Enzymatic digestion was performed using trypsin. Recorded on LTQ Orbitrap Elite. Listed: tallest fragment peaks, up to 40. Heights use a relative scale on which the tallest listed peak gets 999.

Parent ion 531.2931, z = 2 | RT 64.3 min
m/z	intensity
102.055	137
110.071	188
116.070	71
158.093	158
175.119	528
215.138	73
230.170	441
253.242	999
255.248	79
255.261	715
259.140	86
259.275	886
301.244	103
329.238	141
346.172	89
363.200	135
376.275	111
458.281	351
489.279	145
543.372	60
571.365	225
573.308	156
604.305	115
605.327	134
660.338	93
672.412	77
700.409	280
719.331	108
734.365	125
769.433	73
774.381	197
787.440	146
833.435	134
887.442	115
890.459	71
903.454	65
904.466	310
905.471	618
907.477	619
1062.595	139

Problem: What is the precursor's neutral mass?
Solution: 1060.572 Da [(m/z − 1.00728) × 2].

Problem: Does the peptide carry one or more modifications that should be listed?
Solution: Yes. What should be reported: a TMT 6/10/11-plex tag on the N-terminus.

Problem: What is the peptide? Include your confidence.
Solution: (tmt)-IDDSNIR
Estimated confidence: very strong

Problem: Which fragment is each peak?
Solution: 175.119: y1+, 489.279: y4+, 604.305: y5+, 719.331: y6+, 458.281: b2+, 573.308: b3+, 660.338: b4+, 774.381: b5+, 158.093: y1-NH3+, 230.170: intact tag

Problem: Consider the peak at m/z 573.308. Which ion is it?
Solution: The peak at m/z 573.308 comes from b3+, that is, the first 3 residues (IDD), charge 1+.

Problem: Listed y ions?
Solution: y1, y4, y5 and y6.

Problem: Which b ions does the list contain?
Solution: b2, b3, b4 and b5.

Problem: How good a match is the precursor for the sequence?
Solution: m/z calculated: 531.2931. Resulting error: +0.1 ppm.